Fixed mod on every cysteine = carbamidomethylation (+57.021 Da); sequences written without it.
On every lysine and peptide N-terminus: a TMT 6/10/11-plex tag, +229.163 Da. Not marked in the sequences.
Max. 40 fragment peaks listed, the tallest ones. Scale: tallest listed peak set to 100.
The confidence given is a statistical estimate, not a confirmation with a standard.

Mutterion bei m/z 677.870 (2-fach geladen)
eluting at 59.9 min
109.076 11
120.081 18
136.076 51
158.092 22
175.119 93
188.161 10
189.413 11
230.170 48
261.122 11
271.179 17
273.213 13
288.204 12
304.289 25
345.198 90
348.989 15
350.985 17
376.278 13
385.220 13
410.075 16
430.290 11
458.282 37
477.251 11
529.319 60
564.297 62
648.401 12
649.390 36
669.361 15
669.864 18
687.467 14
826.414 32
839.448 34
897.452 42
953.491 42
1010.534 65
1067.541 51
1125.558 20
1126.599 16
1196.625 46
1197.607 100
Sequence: DLAFYNNIR
ID confidence: very strong, 99%
Modifications: only the fixed ones
Chemical formula: C59[13C]4H96N15[15N]O17
Calculated mass: 1353.7244 Da
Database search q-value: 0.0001
Fragment matches:
* 120.081 = immonium F
* 136.076 = immonium Y
* 158.092 = y1-NH3
* 175.119 = y1
* 230.170 = cleaved tag
* 271.179 = y2-NH3
* 288.204 = y2
* 345.198 = b1
* 385.220 = y3-NH3
* 430.290 = a2
* 458.282 = b2
* 529.319 = b3
* 669.361 = precursor-NH3 2+
* 669.864 = precursor-NH3 2+ isotope
* 826.414 = y6
* 839.448 = b5
* 897.452 = y7
* 953.491 = b6
* 1010.534 = y8
* 1067.541 = b7

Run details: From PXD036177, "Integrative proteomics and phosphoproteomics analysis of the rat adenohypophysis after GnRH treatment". Sample organism: Rattus norvegicus. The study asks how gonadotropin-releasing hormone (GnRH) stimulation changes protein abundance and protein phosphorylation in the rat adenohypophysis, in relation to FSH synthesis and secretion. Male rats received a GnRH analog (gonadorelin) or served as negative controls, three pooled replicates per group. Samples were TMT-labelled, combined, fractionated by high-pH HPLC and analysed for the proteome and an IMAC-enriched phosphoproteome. Sample conditions: material: adenohypophysis; multiplexed conditions: negative control and GnRH (gonadorelin) treated. Proteins were digested with trypsin. These are HCD spectra acquired on Q Exactive HF.